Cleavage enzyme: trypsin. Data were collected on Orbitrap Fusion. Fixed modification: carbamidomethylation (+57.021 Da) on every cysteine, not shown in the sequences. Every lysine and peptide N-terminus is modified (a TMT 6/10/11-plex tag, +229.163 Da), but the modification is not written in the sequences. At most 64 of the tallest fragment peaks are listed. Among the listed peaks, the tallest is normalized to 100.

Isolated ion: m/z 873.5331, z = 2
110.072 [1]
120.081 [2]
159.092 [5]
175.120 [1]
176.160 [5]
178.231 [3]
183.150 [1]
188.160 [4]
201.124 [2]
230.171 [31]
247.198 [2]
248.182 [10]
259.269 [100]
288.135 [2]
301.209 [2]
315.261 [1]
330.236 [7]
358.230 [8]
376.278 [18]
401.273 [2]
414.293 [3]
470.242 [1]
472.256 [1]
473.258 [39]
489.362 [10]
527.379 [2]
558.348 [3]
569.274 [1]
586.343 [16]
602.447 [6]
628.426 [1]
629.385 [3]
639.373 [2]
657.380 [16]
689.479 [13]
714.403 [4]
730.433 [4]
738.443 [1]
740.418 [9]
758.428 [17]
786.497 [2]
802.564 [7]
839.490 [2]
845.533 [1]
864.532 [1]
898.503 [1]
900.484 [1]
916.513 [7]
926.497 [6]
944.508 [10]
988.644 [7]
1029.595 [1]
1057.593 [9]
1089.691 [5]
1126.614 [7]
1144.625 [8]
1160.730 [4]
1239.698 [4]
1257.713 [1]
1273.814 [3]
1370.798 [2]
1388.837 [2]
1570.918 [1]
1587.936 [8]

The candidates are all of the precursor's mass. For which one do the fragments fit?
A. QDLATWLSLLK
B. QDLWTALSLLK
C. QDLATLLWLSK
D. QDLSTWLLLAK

A = QDLATWLSLLK. b and y ion matches: 20 for A, 16 for B, 12 for C and 8 for D.

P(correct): 99%
Peak labels: b2 = 473.258, tag ion = 230.171, y1 = 376.278, b5 = 758.428, b4 = 657.380, b3 = 586.343, y4 = 689.479, y2 = 489.362, b6 = 944.508, b7 = 1057.593, b5-18 = 740.418, b8 = 1144.625, b1 = 358.230, y5 = 802.564, b8-18 = 1126.614, a6 = 916.513, y6 = 988.644, a1 = 330.236, y3 = 602.447, b6-18 = 926.497, y7 = 1089.691, imm. W = 159.092, a5 = 730.433, b9-18 = 1239.698, y8 = 1160.730, a3 = 558.348, a4 = 629.385, y9 = 1273.814, b4-18 = 639.373, internal LS = 201.124, internal TW = 288.135, y10 = 1388.837, b10 = 1370.798, p-18^2 = 864.532, internal LATW = 472.256, b9 = 1257.713, a7 = 1029.595